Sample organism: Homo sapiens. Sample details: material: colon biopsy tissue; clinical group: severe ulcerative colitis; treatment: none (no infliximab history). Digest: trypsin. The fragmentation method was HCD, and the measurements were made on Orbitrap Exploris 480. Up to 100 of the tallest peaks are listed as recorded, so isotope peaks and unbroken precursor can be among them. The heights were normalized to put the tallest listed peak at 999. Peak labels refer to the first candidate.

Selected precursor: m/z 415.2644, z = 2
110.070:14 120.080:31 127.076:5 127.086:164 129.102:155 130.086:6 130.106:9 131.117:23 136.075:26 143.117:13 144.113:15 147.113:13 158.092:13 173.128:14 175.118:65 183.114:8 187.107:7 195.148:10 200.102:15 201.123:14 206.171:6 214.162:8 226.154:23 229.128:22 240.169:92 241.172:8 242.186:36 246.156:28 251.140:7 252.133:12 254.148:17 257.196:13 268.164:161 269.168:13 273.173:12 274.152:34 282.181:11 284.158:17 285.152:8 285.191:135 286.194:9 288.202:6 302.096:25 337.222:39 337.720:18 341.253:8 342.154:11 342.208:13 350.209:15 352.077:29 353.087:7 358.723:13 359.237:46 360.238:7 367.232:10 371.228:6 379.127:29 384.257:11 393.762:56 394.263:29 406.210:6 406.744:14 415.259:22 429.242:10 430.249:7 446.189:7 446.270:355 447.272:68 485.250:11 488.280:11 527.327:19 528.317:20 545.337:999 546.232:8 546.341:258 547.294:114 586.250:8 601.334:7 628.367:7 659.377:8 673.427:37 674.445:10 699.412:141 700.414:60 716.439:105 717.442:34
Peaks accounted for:
y(5): 545.337
y(4): 446.270
y(5) isotope: 546.341
b(2)-NH3: 268.164
y(6)-NH3: 699.412
b(2): 285.191
y(6): 716.439
y(4) isotope: 447.272
y(1): 175.118
y(6)-NH3 isotope: 700.414
y(3): 359.237
y(6) isotope: 717.442
y(2): 246.156
y(2)-NH3: 229.128
y(5)-NH3: 528.317
y(5)-H2O: 527.327
y(6)-NH3 2+: 350.209
internal-SL-CO: 173.128
internal-SL: 201.123
a(2): 257.196
y(1)-NH3: 158.092
b(2)-NH3 isotope: 269.168
y(3)-NH3: 342.208
y(6) 2+: 358.723
y(5) 2+: 273.173
b(3): 384.257
y(4)-NH3: 429.242
b(3)-NH3: 367.232
b(2) isotope: 286.194
internal-SL-H2O: 183.114
internal-VS: 187.107
y(3) isotope: 360.238
internal-VSLA: 371.228
Putative IDs:
1. LK(+43.01)VSLAR (90%)
PTMs: carbamylation on K2; Calculated monoisotopic mass: 828.5181 Da; Precursor error: -4.7 ppm; Bond coverage: 6 of 6; Organism: Homo sapiens; Measured neutral mass: 828.514 Da